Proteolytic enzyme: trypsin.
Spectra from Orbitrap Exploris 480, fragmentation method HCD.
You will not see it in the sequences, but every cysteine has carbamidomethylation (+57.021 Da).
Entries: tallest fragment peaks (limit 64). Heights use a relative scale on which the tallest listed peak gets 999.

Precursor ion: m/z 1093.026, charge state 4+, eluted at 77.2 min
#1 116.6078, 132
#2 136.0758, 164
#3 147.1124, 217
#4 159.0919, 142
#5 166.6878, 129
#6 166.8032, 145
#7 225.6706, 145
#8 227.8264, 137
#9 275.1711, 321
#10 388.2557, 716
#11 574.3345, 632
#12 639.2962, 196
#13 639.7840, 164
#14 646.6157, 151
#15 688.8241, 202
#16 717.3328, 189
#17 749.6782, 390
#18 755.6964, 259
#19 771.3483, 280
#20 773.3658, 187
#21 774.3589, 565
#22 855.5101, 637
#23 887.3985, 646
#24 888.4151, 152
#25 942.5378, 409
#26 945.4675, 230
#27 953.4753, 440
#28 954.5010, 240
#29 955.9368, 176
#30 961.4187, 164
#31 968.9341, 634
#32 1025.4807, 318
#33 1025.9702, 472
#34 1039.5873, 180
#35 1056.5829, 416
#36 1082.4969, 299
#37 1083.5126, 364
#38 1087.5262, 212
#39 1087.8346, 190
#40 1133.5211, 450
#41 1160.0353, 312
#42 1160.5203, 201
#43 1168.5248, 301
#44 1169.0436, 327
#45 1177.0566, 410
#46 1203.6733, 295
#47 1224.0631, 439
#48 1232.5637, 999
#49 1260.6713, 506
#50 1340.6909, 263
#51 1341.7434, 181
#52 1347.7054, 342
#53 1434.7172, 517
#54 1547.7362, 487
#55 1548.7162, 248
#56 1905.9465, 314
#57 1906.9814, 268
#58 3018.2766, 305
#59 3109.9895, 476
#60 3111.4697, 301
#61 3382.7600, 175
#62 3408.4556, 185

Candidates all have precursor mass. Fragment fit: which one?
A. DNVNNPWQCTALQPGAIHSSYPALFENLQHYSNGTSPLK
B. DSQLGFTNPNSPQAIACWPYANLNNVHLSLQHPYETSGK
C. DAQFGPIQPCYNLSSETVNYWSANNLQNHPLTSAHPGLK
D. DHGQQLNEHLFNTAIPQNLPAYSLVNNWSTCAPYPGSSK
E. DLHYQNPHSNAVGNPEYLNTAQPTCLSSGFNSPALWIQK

E; DLHYQNPHSNAVGNPEYLNTAQPTCLSSGFNSPALWIQK. Compare the matched b and y ions: 2 for A, 2 for B, 1 for C, 2 for D and 25 for E.

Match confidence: 0.99
Identified fragments: 136.0758: imm. Y, 147.1124: y1, 159.0919: imm. W, 275.1711: y2, 388.2557: y3, 574.3345: y4, 639.2962: b11++, 688.8241: b12++, 717.3328: b13++, 755.6964: b20+++, 771.3483: b6, 774.3589: b14++, 855.5101: y7, 887.3985: b16++, 942.5378: y8, 953.4753: y17++, 968.9341: b17++, 1025.4807: b18++, 1056.5829: y9, 1082.4969: b19++, 1160.0353: b21-NH3++, 1168.5248: b21++, 1203.6733: y10, 1224.0631: b22-NH3++, 1232.5637: b22++, 1260.6713: y11, 1347.7054: y12, 1434.7172: y13, 1905.9465: y17